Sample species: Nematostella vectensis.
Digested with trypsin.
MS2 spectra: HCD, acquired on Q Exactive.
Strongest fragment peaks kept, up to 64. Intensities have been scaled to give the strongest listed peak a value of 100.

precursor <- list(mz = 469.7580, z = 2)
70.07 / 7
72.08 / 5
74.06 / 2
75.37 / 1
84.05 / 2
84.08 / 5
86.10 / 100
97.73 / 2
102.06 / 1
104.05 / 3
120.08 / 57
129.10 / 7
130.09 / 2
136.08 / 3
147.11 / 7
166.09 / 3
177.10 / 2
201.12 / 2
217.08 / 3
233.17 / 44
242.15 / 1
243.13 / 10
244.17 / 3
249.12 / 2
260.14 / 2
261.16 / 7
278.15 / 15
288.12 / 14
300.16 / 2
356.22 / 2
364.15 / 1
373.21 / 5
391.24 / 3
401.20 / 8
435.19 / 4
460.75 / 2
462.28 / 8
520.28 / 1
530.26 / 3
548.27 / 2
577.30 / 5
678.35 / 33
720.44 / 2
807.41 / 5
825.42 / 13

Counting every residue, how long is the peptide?
The peptide is 8 residues long.

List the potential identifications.
LFTDAIMK
Conf.: confident
Other contenders: n/a

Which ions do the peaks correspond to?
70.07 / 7 [n/a]
72.08 / 5 [n/a]
74.06 / 2 [immonium T]
75.37 / 1 [n/a]
84.05 / 2 [n/a]
84.08 / 5 [immonium K-NH3]
86.10 / 100 [immonium L/I]
97.73 / 2 [n/a]
102.06 / 1 [n/a]
104.05 / 3 [immonium M]
120.08 / 57 [immonium F]
129.10 / 7 [y1-H2O]
130.09 / 2 [y1-NH3]
136.08 / 3 [n/a]
147.11 / 7 [y1]
166.09 / 3 [n/a]
177.10 / 2 [n/a]
201.12 / 2 [n/a]
217.08 / 3 [int TD]
233.17 / 44 [a2]
242.15 / 1 [n/a]
243.13 / 10 [n/a]
244.17 / 3 [n/a]
249.12 / 2 [int FT]
260.14 / 2 [y2-H2O]
261.16 / 7 [b2]
278.15 / 15 [y2]
288.12 / 14 [int TDA]
300.16 / 2 [int DAI]
356.22 / 2 [n/a]
364.15 / 1 [int FTD]
373.21 / 5 [n/a]
391.24 / 3 [y3]
401.20 / 8 [int TDAI]
435.19 / 4 [int FTDA]
460.75 / 2 [parent-H2O^2+]
462.28 / 8 [y4]
520.28 / 1 [a5]
530.26 / 3 [b5-H2O]
548.27 / 2 [b5]
577.30 / 5 [y5]
678.35 / 33 [y6]
720.44 / 2 [n/a]
807.41 / 5 [y7-H2O]
825.42 / 13 [y7]

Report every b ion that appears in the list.
b2 and b5.

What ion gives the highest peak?
Peak m/z 86.10 -> immonium L/I: the immonium ion of leucine or isoleucine.